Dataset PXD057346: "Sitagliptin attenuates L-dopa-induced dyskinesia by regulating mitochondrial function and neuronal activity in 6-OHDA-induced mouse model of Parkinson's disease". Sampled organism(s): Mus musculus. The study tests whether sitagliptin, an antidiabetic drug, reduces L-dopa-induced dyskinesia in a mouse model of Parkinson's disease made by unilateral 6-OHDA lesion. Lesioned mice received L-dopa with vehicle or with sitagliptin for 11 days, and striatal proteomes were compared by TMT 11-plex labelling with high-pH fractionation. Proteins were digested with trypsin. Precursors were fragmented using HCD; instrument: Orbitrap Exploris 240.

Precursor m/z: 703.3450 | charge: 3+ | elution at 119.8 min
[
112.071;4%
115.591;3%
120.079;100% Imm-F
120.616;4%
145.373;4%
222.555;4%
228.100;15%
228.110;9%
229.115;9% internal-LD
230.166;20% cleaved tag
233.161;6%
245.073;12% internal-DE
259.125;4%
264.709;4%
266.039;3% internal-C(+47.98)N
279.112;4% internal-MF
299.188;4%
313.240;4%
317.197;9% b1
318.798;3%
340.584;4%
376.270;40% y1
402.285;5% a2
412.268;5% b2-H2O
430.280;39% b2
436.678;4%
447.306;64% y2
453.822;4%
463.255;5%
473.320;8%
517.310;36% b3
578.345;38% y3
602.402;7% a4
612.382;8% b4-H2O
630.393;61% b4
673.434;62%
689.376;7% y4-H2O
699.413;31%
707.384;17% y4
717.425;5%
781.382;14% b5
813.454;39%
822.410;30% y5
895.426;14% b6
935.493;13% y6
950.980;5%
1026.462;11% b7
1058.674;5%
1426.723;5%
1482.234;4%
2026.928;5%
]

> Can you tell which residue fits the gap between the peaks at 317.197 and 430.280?
The residue mass of leucine or isoleucine (L/I) is 113.084, which matches the gap of 113.083.

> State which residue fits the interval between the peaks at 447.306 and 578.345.
The spacing of 131.039 matches methionine (M), whose residue mass is 131.040.

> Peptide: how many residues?
Residue count: 14.

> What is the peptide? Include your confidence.
(+229.16)-SLSLC(+47.98)NMFLDEMAK(+229.16) 0.90

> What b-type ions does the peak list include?
b1, b2, b3, b4, b5, b6 and b7.

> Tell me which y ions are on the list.
y1, y2, y3, y4, y5 and y6.

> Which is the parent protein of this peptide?
Nck-associated protein 1 (Nckap1, P28660), residues 595 to 608.

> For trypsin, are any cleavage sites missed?
None.